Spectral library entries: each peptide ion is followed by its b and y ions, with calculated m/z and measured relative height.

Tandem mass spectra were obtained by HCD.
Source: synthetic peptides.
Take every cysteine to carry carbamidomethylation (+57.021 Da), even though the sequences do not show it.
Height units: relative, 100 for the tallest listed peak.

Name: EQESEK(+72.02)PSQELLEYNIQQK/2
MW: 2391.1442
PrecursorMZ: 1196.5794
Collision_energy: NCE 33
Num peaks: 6
147.1128 41 y1
258.1085 33 b2
387.1510 29 b3
793.4203 45 y6
922.4629 57 y7
1589.8170 100 y13

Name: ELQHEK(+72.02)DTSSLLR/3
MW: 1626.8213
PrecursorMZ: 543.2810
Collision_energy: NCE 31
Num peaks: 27
175.1190 44 y1
243.1339 5 b2
244.6632 3 y4^2
288.2030 40 y2
338.7030 2 y6^2
371.1925 3 b3
401.2871 37 y3
419.2087 2 b6^2
476.7222 1 b7^2
488.3191 98 y4
496.2746 2 y8^2
508.2514 6 b4
527.2460 2 b8^2
560.7958 1 y9^2
575.3511 100 y5
629.3253 11 y10^2
676.3988 43 y6
693.3546 2 y11^2
749.8966 3 y12^2
791.4258 33 y7
837.4101 5 b6
952.4371 6 b7
991.5419 6 y8
1053.4847 1 b8
1120.5845 7 y9
1140.5167 1 b9
1257.6433 1 y10

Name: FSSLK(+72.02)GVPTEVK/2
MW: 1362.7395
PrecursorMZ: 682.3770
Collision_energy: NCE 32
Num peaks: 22
147.1128 19 y1
235.1077 14 b2
246.1812 31 y2
322.1397 15 b3
365.2107 1 y7^2
375.2238 15 y3
396.2185 1 b7^2
435.2238 7 b4
465.2687 21 y8^2
476.2715 7 y4
521.8108 4 y9^2
573.3243 100 y5
609.3243 1 b11^2
635.3399 1 b5
672.3926 11 y6
692.3614 1 b6
729.4141 98 y7
791.4298 5 b7
929.5302 45 y8
1042.6143 12 y9
1129.6464 7 y10
1216.6783 5 y11